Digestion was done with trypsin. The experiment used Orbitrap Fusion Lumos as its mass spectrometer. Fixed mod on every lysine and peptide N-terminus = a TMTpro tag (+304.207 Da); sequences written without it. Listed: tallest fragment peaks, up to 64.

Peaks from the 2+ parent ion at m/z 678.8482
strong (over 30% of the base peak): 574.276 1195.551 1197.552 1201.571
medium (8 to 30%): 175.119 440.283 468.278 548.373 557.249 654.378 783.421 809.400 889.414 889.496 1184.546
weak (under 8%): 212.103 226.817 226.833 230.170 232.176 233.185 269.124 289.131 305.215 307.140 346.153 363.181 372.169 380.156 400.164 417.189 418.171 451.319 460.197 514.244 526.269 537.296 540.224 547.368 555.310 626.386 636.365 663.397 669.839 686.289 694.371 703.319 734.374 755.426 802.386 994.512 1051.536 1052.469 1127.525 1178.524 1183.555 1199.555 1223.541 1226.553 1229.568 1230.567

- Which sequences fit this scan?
  YSVEPNGMR (very high)

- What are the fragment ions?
  175.119 y1; 363.181 y3; 574.276 y5; 703.319 y6; 802.386 y7; 889.414 y8; 468.278 b1; 555.310 b2; 654.378 b3; 783.421 b4; 994.512 b6; 1051.536 b7; 289.131 y2-NH3; 346.153 y3-NH3; 460.197 y4-NH3; 557.249 y5-NH3; 686.289 y6-NH3; 537.296 b2-H2O; 636.365 b3-H2O; 440.283 a1; 626.386 a3; 755.426 a4; 669.839 precursor-H2O^2+; 269.124 int(PNG); 400.164 int(PNGM); 305.215 intact tag